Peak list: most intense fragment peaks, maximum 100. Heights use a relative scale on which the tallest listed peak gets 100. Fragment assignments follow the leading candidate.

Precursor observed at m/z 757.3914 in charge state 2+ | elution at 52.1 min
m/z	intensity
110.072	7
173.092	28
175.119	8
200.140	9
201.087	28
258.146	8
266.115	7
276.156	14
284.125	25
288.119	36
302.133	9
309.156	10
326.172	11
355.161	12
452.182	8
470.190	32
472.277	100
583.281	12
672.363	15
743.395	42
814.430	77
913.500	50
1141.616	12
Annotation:
a2	173.09
b2	201.09
y2-H2O	258.15
y2	276.16
b3-H2O	284.13
internal TAD	288.12
b3	302.13
internal EPV	326.17
b4-H2O	355.16
b5-H2O	470.19
y4	472.28
b6-H2O	583.28
y6	672.36
y7	743.40
y8	814.43
y9	913.50
y11	1141.62
First choice: EATADLVAAAEPVEK
Assignment confidence: 0.99
Modified residues: none
Calculated mass: 1512.7672 Da
Precursor error: +0.7 ppm
Intensity explained: 91%
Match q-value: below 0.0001

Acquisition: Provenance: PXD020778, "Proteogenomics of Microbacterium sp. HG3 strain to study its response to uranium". The sample under study is from Microbacterium sp. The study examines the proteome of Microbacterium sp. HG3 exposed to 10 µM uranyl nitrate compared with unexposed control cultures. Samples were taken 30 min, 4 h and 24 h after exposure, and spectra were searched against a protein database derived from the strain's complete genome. Conditions of this sample: strain: HG3. Digestion protease: trypsin. MS used: Q Exactive HF.